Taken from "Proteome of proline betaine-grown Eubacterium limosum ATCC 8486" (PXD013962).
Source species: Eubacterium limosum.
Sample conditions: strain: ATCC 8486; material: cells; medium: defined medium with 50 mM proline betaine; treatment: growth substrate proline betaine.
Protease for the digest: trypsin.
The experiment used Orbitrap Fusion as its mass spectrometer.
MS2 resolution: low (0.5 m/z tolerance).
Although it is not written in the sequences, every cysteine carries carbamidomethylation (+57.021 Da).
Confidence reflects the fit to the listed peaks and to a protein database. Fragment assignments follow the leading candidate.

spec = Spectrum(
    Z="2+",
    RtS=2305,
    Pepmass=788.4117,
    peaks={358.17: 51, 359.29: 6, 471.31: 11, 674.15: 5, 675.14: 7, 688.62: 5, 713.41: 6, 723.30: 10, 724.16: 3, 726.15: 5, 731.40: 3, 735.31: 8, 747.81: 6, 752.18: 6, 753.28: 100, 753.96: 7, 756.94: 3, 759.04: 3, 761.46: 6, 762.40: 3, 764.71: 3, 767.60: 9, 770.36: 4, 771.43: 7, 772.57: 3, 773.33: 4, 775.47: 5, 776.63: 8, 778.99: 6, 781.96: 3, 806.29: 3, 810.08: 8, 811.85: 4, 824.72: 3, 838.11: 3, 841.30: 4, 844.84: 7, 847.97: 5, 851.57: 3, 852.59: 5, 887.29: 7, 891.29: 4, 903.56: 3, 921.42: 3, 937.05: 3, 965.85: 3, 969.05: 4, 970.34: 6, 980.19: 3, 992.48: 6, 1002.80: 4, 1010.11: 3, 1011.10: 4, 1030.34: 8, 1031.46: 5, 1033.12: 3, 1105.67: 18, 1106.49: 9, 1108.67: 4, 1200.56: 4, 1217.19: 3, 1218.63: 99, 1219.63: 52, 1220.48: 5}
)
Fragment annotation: 358.17 is y3 +PEL | 471.31 is y4 +I | 713.41 is y6 +EI | 770.36 is y7 +G | 735.31 is b6 | 992.48 is b9 +AGE | 1105.67 is b10 +I | 1218.63 is b11 +I | 1200.56 is b11-H2O | 359.29 is y3 13C | 1106.49 is b10 13C | 1219.63 is b11 13C
Ranking:
1. LISEYEAGEIIPEL (confidence 99%)
Mods: none; Formula: C72H114N14O25; Calculated monoisotopic mass: 1574.8080 Da; Mass error: +0.6 ppm; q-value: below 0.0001